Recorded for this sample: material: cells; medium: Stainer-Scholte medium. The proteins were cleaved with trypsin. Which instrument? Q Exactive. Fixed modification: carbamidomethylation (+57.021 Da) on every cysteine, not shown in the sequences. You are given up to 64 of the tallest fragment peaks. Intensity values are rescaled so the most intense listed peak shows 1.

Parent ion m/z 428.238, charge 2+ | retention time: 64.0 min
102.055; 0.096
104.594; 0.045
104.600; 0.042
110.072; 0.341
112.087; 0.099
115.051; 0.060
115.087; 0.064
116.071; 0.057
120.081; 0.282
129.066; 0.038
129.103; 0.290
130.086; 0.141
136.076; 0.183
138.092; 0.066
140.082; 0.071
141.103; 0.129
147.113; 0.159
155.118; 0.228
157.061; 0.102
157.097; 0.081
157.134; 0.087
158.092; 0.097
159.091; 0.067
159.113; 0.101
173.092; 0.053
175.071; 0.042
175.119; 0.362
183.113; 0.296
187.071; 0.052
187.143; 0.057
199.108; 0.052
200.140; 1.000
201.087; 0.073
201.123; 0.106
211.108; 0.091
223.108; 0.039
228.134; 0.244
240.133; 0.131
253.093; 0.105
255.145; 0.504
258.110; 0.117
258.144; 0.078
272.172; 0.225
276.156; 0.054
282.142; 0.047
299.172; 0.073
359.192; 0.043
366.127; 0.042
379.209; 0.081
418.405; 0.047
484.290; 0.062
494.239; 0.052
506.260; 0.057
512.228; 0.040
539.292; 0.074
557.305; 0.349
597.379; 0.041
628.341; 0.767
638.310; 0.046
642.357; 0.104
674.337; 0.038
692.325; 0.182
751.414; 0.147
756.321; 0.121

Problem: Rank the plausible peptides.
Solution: {"NLAEGVPR": "95%"}

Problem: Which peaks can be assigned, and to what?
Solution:
immonium E 102.055
immonium R-NH3 112.087
int. GV-CO 129.103
int. GV 157.097
y1-NH3 158.092
int. AE-CO 173.092
y1 175.119
int. EG 187.071
a2 200.140
int. AE 201.087
b2-NH3 211.108
b2 228.134
y2-NH3 255.145
int. AEG 258.110
y2 272.172
b3-NH3 282.142
b3 299.172
y5-H2O 539.292
y5 557.305
y6 628.341

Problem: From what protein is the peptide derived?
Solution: Cell shape-determining protein MreB (mreB, A0ABR4RLT1), residues 241 to 248.

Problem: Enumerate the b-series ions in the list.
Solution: b2 and b3.

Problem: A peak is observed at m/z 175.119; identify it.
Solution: m/z 175.119 represents y1, namely the last residue (R), charge 1+.